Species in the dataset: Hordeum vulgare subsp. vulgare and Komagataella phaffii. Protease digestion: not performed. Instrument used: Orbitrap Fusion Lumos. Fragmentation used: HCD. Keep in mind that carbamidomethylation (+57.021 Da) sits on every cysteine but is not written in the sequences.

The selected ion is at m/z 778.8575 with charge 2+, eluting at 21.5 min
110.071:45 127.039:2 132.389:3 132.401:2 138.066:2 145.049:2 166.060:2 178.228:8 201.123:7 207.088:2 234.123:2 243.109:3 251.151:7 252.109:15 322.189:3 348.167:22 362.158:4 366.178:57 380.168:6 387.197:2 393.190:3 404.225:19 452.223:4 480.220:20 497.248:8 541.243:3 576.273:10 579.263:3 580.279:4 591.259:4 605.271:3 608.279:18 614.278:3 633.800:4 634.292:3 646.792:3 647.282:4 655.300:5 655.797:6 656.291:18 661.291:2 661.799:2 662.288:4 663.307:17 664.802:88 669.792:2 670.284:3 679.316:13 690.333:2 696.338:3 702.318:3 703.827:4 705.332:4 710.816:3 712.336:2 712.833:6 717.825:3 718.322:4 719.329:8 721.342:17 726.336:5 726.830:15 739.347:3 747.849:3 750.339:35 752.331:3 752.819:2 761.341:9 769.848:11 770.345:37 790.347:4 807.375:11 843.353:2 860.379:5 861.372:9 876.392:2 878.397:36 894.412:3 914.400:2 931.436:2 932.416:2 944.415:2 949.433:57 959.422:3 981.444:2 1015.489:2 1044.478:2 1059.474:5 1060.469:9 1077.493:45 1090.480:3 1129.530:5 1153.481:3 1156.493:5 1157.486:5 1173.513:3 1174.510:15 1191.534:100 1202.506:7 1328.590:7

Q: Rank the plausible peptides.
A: DLHNQAQSSGDRQT (prob. 99%)

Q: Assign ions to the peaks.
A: Imm-H (110.07), a2 (201.12), internal NQ (243.11), internal LH (251.15), internal HN (252.11), b3-18 (348.17), b3 (366.18), internal HNQ (380.17), y3-17 (387.20), y3 (404.23), a4 (452.22), b4 (480.22), y5 (576.27), b5 (608.28), b12^2 (655.30), y12-18^2 (655.80), y12-17^2 (656.29), b6-17 (662.29), y6 (663.31), y12^2 (664.80), b6 (679.32), b13-17^2 (710.82), y13-18^2 (712.34), y13-17^2 (712.83), b13^2 (719.33), y13^2 (721.34), y7 (750.34), p-18^2 (769.85), p-17^2 (770.35), b7-17 (790.35), b7 (807.38), y8-18 (860.38), y8-17 (861.37), b8-18 (876.39), y8 (878.40), b8 (894.41), y9-17 (932.42), y9 (949.43), b9 (981.44), y10-18 (1059.47), y10-17 (1060.47), y10 (1077.49), b11 (1153.48), y11-17 (1174.51), y11 (1191.53), y12 (1328.59)